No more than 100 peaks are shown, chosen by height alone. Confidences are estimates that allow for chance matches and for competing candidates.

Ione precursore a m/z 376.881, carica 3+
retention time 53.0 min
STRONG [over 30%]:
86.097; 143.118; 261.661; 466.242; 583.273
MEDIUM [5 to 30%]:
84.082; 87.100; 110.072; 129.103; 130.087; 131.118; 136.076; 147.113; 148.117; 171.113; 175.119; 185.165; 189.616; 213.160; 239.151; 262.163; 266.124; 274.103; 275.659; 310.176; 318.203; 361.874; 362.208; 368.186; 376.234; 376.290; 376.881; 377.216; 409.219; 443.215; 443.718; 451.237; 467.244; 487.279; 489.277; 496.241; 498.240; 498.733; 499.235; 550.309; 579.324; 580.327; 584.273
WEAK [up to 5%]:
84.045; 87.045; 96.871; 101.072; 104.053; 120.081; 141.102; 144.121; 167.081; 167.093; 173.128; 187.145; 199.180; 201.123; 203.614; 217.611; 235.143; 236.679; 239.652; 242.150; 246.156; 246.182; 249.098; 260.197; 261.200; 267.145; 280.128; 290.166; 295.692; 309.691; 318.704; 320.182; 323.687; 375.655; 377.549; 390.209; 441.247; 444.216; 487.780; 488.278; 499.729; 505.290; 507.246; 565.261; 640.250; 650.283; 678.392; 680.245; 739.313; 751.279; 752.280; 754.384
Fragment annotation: immonium Q-NH3 = 84.045, immonium L/I = 86.097, immonium L/I M+1 = 87.100, immonium Q = 101.072, immonium H = 110.072, immonium Y = 136.076, y1 = 175.119, b3-NH3 2+ = 217.611, y2 = 246.156, b2-NH3 = 249.098, b2 = 266.124, b4-NH3 2+ = 267.145, b4 2+ = 275.659, y5 2+ = 290.166, b5-NH3 2+ = 323.687, p 3+ = 376.881, p 3+ M+1 = 377.216, p 3+ M+2 = 377.549, y3 = 409.219, b3 = 451.237, y4 = 466.242, y4 M+1 = 467.244, b4 = 550.309, y5 = 579.324, y5 M+1 = 580.327, y6 = 678.392
Ranking: {"HQK[+57.0215]VLGYAR": "90%"}
Mods: carbamidomethylation on K3
Formula: C50H81N17O13
Calculated monoisotopic mass: 1127.6200 Da
Explained intensity: 36%
Cleavages seen: 7 of 8
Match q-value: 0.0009
Source protein: 5'-3' exoribonuclease 1 (XRN1, P22147)
Organism: Saccharomyces cerevisiae

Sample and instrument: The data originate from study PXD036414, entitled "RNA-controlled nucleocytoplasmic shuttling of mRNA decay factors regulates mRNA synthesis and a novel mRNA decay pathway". Species: Saccharomyces cerevisiae. Conditions of this sample: treatment: anti-FLAG pull-down (bait Xrn1-FLAG); extract: SDS-PAGE in-gel tryptic digest. Cleavage enzyme: trypsin. Fragmentation: HCD; instrument: Q Exactive.